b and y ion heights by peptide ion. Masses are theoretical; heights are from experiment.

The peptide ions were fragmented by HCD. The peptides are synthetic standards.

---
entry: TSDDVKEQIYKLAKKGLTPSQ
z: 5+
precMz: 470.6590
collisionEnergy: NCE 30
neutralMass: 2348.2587
mz_array: [147.076, 189.087, 234.108, 304.114, 331.161, 419.141, 452.206, 518.209, 611.359, 640.026, 673.709, 903.405, 959.536]
intensity_array: [100.00, 74.32, 15.45, 10.72, 5.96, 28.47, 5.08, 5.19, 37.87, 58.06, 28.34, 4.74, 11.50]
annotation: ["y1", "b2", "y2", "b3", "y3", "b4", "b8++", "b5", "y16+++", "b17+++", "b18+++", "b8", "b17++"]

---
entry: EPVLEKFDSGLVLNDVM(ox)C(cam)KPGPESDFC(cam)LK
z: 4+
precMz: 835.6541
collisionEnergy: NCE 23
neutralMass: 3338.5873
mz_array: [147.113, 227.103, 260.197, 420.228, 439.255, 498.229, 567.296, 568.298, 575.266, 608.316, 638.279, 657.851, 675.974, 714.393, 719.329, 769.355, 792.846, 842.381, 899.894, 925.107, 956.916, 995.450, 1013.458, 1031.995, 1062.992, 1102.542, 1149.525, 1215.626, 1314.694]
intensity_array: [6.91, 4.23, 3.59, 4.37, 3.74, 3.65, 8.56, 8.22, 5.71, 4.21, 7.78, 13.34, 18.52, 7.64, 18.35, 5.26, 48.19, 46.02, 26.00, 3.88, 100.00, 4.87, 79.64, 5.07, 19.53, 3.56, 41.14, 9.88, 6.56]
annotation: ["y1", "b2", "y2", "y3", "b4", "y8++", "y4", "b5", "y10++", "b11++", "y16+++", "b12++", "y17+++", "b13++", "y12++", "y6", "y13++", "y14++", "y15++", "b25+++", "y16++", "y8", "y17++", "b18++", "y18++", "b10", "y10", "b11", "b12"]

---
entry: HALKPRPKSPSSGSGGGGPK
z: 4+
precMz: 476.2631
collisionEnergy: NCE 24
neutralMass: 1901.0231
mz_array: [209.103, 280.145, 371.561, 400.572, 415.230, 429.582, 444.215, 448.590, 472.251, 477.600, 496.607, 508.312, 553.629, 559.283, 588.995, 600.354, 616.305, 672.381, 703.337, 790.369]
intensity_array: [4.79, 8.14, 7.33, 35.62, 4.40, 29.00, 8.94, 22.72, 100.00, 21.11, 6.26, 7.06, 5.95, 17.76, 13.31, 4.96, 24.29, 5.34, 15.86, 7.34]
annotation: ["b2", "y7++", "b10+++", "b11+++", "y5", "b12+++", "y11++", "b13+++", "y6", "b14+++", "b15+++", "b9++", "b18+++", "y7", "y19+++", "b11++", "y8", "b13++", "y9", "y10"]

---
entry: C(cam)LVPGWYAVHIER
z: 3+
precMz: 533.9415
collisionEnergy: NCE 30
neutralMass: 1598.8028
mz_array: [175.119, 274.122, 277.656, 304.162, 327.190, 362.709, 373.190, 417.246, 444.240, 537.280, 554.305, 565.791, 614.317, 653.373, 663.851, 713.344, 713.353, 724.410, 887.473, 1073.553, 1130.574]
intensity_array: [7.67, 59.42, 1.36, 3.75, 1.11, 1.40, 20.51, 4.85, 4.51, 10.72, 22.64, 15.65, 100.00, 15.32, 17.68, 1.58, 1.58, 24.34, 26.76, 7.29, 11.92]
annotation: ["y1", "b2", "y4++", "y2", "y5++", "y6++", "b3", "y3", "y7++", "y8++", "y4", "y9++", "y10++", "y5", "y11++", "b6", "b12++", "y6", "y7", "y8", "y9"]

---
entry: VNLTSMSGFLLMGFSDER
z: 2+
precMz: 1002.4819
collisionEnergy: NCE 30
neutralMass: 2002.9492
mz_array: [175.119, 214.119, 304.162, 327.203, 428.250, 506.221, 710.310, 841.351, 954.435, 1067.519, 1214.587, 1271.609, 1358.641, 1489.681, 1576.713, 1677.761]
intensity_array: [36.43, 100.00, 84.91, 14.93, 13.89, 18.62, 91.31, 95.21, 64.21, 61.47, 33.59, 55.22, 72.80, 15.78, 35.91, 12.73]
annotation: ["y1", "b2", "y2", "b3", "b4", "y4", "y6", "y7", "y8", "y9", "y10", "y11", "y12", "y13", "y14", "y15"]

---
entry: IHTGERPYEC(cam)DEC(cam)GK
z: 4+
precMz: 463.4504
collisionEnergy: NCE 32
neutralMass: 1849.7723
mz_array: [147.113, 204.134, 251.150, 304.621, 347.685, 352.198, 364.165, 384.636, 396.212, 477.743, 493.208, 538.262, 542.265, 608.234, 622.280, 679.793, 694.363, 744.315, 768.265]
intensity_array: [15.77, 41.94, 100.00, 2.29, 13.39, 13.68, 70.36, 3.83, 9.74, 53.81, 36.74, 2.02, 45.65, 43.14, 4.75, 6.38, 2.57, 1.77, 10.93]
annotation: ["y1", "y2", "b2", "y5++", "b6++", "b3", "y3", "y6++", "b7++", "b8++", "y4", "b5", "b9++", "y5", "b10++", "b11++", "b6", "b12++", "y6"]

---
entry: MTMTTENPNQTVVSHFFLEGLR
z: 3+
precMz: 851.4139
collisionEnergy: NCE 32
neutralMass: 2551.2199
mz_array: [175.119, 233.095, 294.179, 345.224, 474.267, 734.420, 872.462, 881.488, 1018.547, 1105.579, 1160.573, 1204.647, 1303.716, 1404.763]
intensity_array: [33.52, 84.38, 20.08, 29.83, 20.54, 29.10, 84.38, 20.94, 32.42, 100.00, 20.07, 68.07, 31.20, 51.86]
annotation: ["y1", "b2", "y5++", "y3", "y4", "y6", "y15++", "y7", "y8", "y9", "y20++", "y10", "y11", "y12"]

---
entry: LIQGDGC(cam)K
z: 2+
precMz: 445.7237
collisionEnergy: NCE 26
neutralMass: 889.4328
mz_array: [147.113, 227.175, 364.165, 389.182, 536.213, 664.272, 777.356]
intensity_array: [15.86, 36.38, 7.34, 9.48, 39.84, 100.00, 18.99]
annotation: ["y1", "b2", "y3", "y7++", "y5", "y6", "y7"]

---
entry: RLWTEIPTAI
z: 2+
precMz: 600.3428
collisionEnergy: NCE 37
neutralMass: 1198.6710
mz_array: [132.102, 203.139, 304.187, 401.239, 557.319, 686.362, 799.446, 997.547, 1068.584]
intensity_array: [18.44, 11.44, 2.49, 9.64, 2.70, 100.00, 37.48, 8.28, 5.61]
annotation: ["y1", "y2", "y3", "y4", "b4", "b5", "b6", "b8", "b9"]